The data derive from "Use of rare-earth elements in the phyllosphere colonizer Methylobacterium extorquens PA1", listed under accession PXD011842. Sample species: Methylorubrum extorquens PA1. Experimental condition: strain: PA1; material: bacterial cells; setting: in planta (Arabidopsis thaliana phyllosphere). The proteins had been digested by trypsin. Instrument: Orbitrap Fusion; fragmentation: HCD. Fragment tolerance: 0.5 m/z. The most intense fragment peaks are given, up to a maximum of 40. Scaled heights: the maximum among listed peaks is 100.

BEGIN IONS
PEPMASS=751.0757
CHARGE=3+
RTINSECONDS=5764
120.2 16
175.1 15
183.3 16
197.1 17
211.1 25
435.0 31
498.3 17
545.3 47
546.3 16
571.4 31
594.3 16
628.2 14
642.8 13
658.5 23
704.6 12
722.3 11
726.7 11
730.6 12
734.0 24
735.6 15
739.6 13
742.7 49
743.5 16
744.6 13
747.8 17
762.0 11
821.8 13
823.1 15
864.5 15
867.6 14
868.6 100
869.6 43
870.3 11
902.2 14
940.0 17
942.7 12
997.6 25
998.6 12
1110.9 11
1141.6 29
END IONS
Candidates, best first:
- TLGFHDLSAAQIEPLLGALER (90%)
Theoretical neutral mass: 2250.2008 Da; Error: +2.0 ppm; Explained intensity: 52%; Backbone bonds with an ion: 6 of 20; Protein match: Putative transcriptional regulator, TetR family (TK0001_1089, A0A2N9AJZ3); Position in protein: 160-180; Precursor neutral mass: 2250.205 Da; Residues whose order the peaks leave open: T1-Q11, P14-L15, G17-E20
Annotated peaks:
y1: 175.1
y5: 545.3
y6: 658.5
y8: 868.6
y8^2: 435.0
y9: 997.6
b11: 1141.6
b11^2: 571.4
b12^2: 628.2
b2-18: 197.1
b10-18^2: 498.3
imm. F: 120.2
y5 iso1: 546.3
y8 iso1: 869.6
y9 iso1: 998.6